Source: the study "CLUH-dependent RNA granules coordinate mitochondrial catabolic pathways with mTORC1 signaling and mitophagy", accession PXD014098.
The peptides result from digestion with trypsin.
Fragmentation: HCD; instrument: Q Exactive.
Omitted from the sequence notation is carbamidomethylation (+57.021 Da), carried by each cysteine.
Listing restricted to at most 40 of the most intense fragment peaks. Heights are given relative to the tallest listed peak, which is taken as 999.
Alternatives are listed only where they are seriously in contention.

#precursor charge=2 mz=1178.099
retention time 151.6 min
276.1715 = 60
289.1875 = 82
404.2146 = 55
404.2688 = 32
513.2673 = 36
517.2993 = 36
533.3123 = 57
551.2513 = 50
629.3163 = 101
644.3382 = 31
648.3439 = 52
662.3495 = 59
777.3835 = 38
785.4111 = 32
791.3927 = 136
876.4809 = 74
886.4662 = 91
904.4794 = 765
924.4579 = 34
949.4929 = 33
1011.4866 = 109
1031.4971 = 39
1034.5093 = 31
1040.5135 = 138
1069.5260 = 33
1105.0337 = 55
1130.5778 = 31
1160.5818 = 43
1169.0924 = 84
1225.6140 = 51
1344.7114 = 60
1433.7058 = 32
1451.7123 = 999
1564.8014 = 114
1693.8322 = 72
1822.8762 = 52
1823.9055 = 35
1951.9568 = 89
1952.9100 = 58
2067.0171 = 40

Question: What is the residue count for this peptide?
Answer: The peptide is 20 residues long.

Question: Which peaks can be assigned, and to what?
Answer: 1451.7123 [y(13)+] | 904.4794 [b(7)+] | 1040.5135 [y(18)++] | 791.3927 [b(6)+] | 1564.8014 [y(14)+] | 1011.4866 [y(9)+] | 886.4662 [b(7)-H2O+] | 1951.9568 [b(16)+] | 1169.0924 [prec-H2O++] | 289.1875 [y(3)+] | 876.4809 [a(7)+] | 1693.8322 [y(15)+] | 276.1715 [b(2)+] | 1344.7114 [b(11)+] | 662.3495 [b(5)+] | 533.3123 [b(4)+] | 404.2146 [y(4)+] | 1105.0337 [b(19)++] | 648.3439 [y(6)+] | 1822.8762 [y(16)+] | 1225.6140 [y(11)+] | 2067.0171 [b(17)+] | 1031.4971 [y(18)-H2O++] | 777.3835 [y(7)+] | 517.2993 [y(5)+] | 924.4579 [y(8)+] | 1069.5260 [b(18)++] | 404.2688 [b(3)+] | 1433.7058 [y(13)-H2O+] | 1130.5778 [b(9)+] | 644.3382 [b(5)-H2O+]

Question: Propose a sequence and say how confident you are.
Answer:
  FKKEEEIPETISFEMLDAAK [0.99]

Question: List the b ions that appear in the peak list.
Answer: b2, b3, b4, b5, b6, b7, b9, b11, b16, b17, b18 and b19.

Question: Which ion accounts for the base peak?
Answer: Assignment for m/z 1451.7123: y(13)+, i.e. the last 13 residues (PETISFEMLDAAK), charge 1+.